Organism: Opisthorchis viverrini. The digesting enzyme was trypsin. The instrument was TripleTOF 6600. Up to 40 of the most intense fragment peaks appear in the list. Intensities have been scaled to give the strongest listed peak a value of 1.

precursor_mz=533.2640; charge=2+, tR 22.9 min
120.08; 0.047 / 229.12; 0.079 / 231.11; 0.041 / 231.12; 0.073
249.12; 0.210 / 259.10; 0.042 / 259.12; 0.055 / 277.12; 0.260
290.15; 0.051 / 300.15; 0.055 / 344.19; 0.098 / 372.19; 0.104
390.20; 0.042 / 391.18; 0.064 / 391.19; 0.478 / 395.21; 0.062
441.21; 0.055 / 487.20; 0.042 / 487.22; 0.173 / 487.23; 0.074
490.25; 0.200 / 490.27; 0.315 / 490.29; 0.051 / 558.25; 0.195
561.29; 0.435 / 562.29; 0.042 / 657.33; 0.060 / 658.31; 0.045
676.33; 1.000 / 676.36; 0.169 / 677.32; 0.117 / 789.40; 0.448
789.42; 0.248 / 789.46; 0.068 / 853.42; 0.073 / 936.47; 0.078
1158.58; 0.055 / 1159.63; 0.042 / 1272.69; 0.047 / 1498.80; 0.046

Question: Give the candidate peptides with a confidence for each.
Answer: EFIDAVTDR
Confidence: 99%

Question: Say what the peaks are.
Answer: 290.15 = y(2) +DR | 391.19 = y(3) +T | 490.27 = y(4) +V | 561.29 = y(5) +A | 676.33 = y(6) +D | 789.40 = y(7) +I | 395.21 = y(7)²⁺ | 936.47 = y(8) +F | 277.12 = b(2) +EF | 390.20 = b(3) +I | 658.31 = y(6)-H2O | 259.10 = b(2)-H2O | 372.19 = b(3)-H2O | 487.22 = b(4)-H2O | 558.25 = b(5)-H2O | 657.33 = b(6)-H2O | 249.12 = a(2) | 229.12 = internal-ID | 300.15 = internal-IDA | 120.08 = immonium F

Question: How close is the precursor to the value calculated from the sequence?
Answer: Theoretical m/z 533.2642; mass error -0.4 ppm.

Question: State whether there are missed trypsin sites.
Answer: Missed sites: 0.

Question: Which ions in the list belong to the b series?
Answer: b2 and b3.

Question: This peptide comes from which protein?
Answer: Tubulin alpha chain (X801_00720, A0A1S8X9J8), residues 138 to 146; number of other genes with the same peptide: 1.